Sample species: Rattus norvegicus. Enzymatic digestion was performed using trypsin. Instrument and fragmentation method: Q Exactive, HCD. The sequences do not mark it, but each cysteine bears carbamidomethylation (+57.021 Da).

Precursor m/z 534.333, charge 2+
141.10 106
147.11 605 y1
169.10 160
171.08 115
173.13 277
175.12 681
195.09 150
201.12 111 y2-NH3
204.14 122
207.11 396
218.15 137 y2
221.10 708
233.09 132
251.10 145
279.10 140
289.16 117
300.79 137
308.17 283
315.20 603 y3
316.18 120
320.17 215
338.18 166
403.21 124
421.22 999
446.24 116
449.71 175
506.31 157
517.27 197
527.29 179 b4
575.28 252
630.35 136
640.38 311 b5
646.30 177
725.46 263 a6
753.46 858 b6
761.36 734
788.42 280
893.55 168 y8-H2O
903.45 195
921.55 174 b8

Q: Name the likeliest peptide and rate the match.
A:
  RLQELLPAK 98%

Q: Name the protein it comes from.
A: Vitamin K-dependent gamma-carboxylase (Ggcx, O88496), residues 326 to 334.